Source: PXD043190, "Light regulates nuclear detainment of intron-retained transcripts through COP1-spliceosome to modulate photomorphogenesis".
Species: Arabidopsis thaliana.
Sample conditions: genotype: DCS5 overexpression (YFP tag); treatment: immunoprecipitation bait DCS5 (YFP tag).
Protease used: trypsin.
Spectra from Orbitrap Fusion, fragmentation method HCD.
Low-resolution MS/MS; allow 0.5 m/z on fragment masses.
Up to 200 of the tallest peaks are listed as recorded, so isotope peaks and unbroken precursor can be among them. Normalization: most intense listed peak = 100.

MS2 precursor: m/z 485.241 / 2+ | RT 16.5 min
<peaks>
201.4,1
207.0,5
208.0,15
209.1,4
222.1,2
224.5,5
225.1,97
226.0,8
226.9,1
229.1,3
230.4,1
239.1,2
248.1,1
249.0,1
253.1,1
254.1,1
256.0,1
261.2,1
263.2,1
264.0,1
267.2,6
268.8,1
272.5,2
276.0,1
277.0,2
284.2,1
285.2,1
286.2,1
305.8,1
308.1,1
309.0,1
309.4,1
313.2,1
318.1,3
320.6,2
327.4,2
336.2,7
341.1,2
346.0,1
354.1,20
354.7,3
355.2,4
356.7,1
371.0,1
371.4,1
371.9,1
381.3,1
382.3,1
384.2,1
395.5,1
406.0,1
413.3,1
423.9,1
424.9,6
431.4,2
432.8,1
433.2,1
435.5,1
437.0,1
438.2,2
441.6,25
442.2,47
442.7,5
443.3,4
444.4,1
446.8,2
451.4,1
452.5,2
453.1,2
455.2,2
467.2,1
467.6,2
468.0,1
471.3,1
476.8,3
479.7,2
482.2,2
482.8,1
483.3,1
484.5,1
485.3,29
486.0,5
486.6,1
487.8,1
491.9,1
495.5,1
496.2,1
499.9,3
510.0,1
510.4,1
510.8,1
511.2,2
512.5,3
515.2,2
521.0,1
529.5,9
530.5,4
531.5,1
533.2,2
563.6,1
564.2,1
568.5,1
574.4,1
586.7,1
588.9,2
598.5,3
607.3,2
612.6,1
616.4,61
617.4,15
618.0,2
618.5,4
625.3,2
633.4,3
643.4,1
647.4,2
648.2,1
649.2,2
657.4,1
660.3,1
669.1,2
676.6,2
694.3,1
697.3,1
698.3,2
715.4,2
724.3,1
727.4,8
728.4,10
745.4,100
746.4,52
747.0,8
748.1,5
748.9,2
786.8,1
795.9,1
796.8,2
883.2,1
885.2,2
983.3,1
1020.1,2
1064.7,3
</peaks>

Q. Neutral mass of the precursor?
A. Subtract 1.00728 from the m/z and multiply the result by 2: 968.467 Da.

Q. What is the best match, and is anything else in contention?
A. SHESSPVAR
Confidence: 99%
Runners-up: none close

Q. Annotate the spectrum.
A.
mz,ion
745.4,y7
225.1,b2
616.4,y6
746.4,y7 isotope
442.2,y4
354.1,b3
617.4,y6 isotope
208.0,b2-NH3
728.4,y7-NH3
529.5,y5
727.4,y7-H2O
336.2,b3-H2O
207.0,b2-H2O
229.1,y2-NH3
598.5,y6-H2O

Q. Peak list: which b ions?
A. b2 and b3.

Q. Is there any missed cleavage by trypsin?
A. No.

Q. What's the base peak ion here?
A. The annotation at m/z 745.4 is y7, which stands for the last 7 residues (ESSPVAR), charge 1+.